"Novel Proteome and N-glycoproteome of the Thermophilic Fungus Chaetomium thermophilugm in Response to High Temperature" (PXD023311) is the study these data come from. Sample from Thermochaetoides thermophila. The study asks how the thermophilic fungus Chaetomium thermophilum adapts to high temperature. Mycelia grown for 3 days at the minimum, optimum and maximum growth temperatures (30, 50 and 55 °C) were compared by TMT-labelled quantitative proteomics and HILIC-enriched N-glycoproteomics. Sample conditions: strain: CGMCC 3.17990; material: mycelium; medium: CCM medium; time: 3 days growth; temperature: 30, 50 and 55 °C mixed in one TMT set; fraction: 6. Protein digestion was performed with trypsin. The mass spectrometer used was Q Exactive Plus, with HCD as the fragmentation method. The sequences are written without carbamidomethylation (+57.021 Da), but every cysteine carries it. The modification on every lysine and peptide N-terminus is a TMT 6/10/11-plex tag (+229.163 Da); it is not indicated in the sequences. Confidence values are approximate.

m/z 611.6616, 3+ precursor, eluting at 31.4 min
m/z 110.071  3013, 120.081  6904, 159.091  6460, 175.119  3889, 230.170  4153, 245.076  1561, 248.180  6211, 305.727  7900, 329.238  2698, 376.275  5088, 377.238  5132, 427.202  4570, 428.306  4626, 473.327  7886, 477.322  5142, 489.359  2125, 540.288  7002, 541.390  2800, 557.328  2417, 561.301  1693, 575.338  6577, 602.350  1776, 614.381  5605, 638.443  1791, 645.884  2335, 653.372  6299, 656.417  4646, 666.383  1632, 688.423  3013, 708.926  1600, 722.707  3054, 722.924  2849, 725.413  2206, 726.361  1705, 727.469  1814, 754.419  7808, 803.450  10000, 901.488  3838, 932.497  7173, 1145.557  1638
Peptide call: FPTLDEFTLLHDR, secure
Modifications: only the fixed ones; Chemical formula: C82[13C]4H130N19[15N]O24; Theoretical neutral mass: 1831.9671 Da; Mass error: -2.3 ppm; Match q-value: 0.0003; Measured neutral mass: 1831.963 Da; Residues whose order the peaks leave open: P2-T3, H11-D12
Peak assignments: imm. H = 110.071, imm. F = 120.081, y(1) = 175.119, cleaved tag = 230.170, internal DE = 245.076, b(1) = 377.238, y(3) = 427.202, y(4) = 540.288, b(3)-H2O = 557.328, b(3) = 575.338, y(5) = 653.372, b(4) = 688.423, y(6) = 754.419, b(5) = 803.450, y(7) = 901.488, b(6) = 932.497, y(9) = 1145.557